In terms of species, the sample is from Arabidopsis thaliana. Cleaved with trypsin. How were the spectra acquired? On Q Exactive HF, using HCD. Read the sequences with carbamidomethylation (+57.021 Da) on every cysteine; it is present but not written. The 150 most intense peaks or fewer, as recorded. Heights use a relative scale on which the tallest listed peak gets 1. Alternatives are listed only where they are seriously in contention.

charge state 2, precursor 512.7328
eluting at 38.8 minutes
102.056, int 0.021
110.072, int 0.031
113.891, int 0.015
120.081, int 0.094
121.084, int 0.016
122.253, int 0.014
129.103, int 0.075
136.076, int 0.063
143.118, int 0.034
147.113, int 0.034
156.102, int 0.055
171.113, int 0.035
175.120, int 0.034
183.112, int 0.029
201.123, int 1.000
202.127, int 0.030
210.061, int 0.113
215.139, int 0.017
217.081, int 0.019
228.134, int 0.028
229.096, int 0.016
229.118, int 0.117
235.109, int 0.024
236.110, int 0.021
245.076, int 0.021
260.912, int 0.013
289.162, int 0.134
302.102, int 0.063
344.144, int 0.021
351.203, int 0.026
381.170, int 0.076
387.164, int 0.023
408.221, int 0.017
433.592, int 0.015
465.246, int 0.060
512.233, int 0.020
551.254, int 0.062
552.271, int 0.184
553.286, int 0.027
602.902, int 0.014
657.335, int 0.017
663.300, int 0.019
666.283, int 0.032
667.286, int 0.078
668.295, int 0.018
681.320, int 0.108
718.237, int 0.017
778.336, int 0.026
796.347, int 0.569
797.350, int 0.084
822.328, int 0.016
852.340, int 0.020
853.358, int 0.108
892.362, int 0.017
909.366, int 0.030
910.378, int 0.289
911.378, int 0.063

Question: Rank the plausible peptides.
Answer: DIDESGGGFK
Chance of being right: 99%
Also possible: none

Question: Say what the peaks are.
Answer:
ion	m/z
imm. E	102.06
imm. F	120.08
imm. F 13C	121.08
y1-H2O+	129.10
y1+	147.11
a2+	201.12
a2+ 13C	202.13
int. ES	217.08
b2+	229.12
int. DE	245.08
b3+	344.14
y3+	351.20
y4+	408.22
y5+	465.25
y6+	552.27
y7+	681.32
y8-H2O+	778.34
y8+	796.35
y8+ 13C	797.35

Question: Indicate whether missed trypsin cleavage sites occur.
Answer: Count: 0.

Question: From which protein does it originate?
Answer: Ribosomal protein L1p/L10e family (C24_LOCUS10609, A0A5S9X6F2), residues 357 to 366 (not unique: other genes encoding it, 2).

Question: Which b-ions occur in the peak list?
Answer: b2 and b3.